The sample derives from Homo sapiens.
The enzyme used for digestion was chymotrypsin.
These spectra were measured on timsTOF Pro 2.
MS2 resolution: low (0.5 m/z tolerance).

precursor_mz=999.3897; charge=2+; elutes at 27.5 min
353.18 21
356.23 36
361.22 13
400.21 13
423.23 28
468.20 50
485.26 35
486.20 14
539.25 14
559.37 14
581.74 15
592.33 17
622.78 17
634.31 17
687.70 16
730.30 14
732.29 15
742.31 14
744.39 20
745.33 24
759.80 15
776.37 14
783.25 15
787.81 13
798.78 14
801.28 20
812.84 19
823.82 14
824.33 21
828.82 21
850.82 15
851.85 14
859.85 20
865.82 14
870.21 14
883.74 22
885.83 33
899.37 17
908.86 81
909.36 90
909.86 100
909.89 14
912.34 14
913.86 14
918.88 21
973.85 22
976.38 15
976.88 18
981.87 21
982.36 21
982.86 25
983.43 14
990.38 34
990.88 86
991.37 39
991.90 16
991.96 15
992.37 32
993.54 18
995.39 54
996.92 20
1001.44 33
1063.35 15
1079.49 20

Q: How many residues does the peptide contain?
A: 17 residues.

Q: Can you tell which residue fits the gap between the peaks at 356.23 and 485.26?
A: A difference of 129.03 is observed; it matches glutamate (E), residue mass 129.04.

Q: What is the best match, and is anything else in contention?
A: NLQEEMEEGHFDADGNY
Reliability: 99%

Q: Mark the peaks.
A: y3+ (353.18); y4+ (468.20); y5+ (539.25); y7+ (801.28); y9+ (995.39); y15++ (885.83); b3+ (356.23); b4+ (485.26); b6+ (745.33); b16++ (908.86); precursor-H2O++ (990.88); precursor-NH3++ (991.37); b4+ iso1 (486.20)

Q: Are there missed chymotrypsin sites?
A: Missed cleavage count: 2; located after L2 and F11.